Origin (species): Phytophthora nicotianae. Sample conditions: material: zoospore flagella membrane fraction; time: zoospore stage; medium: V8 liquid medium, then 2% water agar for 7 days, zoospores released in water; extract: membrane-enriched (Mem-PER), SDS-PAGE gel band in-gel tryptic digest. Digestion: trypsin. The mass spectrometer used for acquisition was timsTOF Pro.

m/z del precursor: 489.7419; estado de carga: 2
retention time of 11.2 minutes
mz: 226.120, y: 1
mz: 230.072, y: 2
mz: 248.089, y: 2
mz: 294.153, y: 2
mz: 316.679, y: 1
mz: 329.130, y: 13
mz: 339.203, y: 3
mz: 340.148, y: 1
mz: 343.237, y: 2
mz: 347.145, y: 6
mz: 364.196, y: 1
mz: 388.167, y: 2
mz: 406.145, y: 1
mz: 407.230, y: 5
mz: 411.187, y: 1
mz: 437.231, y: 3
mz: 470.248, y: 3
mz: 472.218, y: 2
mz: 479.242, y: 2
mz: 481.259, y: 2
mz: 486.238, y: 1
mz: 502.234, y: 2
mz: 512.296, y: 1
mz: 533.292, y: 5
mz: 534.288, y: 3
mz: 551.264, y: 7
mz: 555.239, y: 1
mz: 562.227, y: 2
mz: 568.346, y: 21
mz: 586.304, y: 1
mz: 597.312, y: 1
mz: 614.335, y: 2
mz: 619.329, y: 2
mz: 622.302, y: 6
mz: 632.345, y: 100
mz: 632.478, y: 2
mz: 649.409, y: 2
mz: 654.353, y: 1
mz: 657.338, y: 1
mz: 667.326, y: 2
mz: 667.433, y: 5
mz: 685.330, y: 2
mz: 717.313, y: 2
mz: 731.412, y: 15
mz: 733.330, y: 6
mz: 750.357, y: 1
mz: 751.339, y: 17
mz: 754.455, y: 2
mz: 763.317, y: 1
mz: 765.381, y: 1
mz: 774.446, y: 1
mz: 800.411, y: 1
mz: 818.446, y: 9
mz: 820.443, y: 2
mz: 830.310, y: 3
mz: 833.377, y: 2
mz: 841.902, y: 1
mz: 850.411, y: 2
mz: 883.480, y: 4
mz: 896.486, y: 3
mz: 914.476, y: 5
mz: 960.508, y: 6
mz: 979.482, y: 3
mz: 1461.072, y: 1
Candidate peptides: {"C[+57.0215]SVPQIM[+15.9949]K": 0.99}
Modified residues: carbamidomethylation on C1 and oxidation on M7
Error: +1.9 ppm
Share of listed intensity explained: 58%
Bonds covered: 5 of 7
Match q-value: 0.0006
Measured neutral mass: 977.469 Da
Residues the ladder does not order: P4-Q5, M7-K8
Annotation:
  226.120 internal PQ
  294.153 y2+
  316.679 y5++
  329.130 b3-H2O+
  339.203 internal PQI
  343.237 y3-CH4SO+
  347.145 b3+
  407.230 y3+
  486.238 internal PQIM[+15.9949]
  568.346 y5-CH4SO+
  632.345 y5+
  657.338 a6+
  667.326 b6-H2O+
  685.330 b6+
  731.412 y6+
  818.446 y7+